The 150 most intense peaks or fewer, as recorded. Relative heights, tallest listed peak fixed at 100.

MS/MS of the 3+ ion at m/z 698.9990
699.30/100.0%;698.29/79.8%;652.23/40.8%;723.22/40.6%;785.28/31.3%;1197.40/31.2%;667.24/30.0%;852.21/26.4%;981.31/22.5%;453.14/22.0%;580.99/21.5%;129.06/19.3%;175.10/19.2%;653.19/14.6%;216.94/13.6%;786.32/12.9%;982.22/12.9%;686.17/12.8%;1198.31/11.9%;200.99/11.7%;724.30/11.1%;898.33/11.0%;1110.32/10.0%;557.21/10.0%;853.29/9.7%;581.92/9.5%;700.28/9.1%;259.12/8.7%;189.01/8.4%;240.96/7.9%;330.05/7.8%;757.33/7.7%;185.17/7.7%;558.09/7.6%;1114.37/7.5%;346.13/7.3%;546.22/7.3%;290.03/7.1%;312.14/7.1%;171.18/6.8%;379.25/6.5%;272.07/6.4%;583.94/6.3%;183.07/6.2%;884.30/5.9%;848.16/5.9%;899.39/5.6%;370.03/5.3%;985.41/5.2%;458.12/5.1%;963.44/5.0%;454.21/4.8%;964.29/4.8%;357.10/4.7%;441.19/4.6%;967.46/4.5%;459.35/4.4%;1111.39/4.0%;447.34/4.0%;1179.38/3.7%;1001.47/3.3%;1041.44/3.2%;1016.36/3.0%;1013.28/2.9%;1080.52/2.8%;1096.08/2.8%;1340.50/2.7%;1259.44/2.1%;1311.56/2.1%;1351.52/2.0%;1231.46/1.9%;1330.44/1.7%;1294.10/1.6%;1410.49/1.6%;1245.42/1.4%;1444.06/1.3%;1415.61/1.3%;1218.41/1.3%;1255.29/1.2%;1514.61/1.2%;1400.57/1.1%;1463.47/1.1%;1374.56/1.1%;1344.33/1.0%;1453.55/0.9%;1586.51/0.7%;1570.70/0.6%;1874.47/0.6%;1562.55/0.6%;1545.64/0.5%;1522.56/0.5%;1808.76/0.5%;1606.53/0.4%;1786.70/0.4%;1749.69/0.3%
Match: VEKEEAVISEEEAAQYDR
P(correct): 0.99
Chemical formula: C88H139N23O36
Bond coverage: 13 of 17
Measured neutral mass: 2093.975 Da
Order not fixed by the main ion series: V1-K3, E4-A6
Peak assignments: 175.10: y1, 290.03: y2, 453.14: y3, 580.99: y4, 652.23: y5, 723.22: y6, 852.21: y7, 981.31: y8, 1110.32: y9, 1197.40: y10, 357.10: b3, 686.17: b6, 785.28: b7, 898.33: b8, 985.41: b9, 1114.37: b10, 1514.61: b14, 272.07: y2-H2O, 1179.38: y10-H2O, 1463.47: y13-NH3, 967.46: b9-H2O, 200.99: a2, 458.12: a4, 757.33: a7, 1415.61: a13, 454.21: y3 isotope, 581.92: y4 isotope, 653.19: y5 isotope, 724.30: y6 isotope, 786.32: b7 isotope, 853.29: y7 isotope, 899.39: b8 isotope, 982.22: y8 isotope, 1111.39: y9 isotope, 1198.31: y10 isotope

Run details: Sampled organism(s): Xenopus laevis. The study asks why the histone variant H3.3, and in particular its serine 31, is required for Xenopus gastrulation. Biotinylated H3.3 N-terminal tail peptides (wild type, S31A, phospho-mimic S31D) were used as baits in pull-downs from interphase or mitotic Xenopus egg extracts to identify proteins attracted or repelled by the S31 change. Experimental condition: material: egg extract; extract: biotinylated H3.3 N-terminal tail peptide pull-down, streptavidin beads. Cleavage enzyme: trypsin. Fragmentation was carried out by HCD, with Orbitrap Fusion as the instrument. The fragment scans are low resolution (about ±0.5 m/z).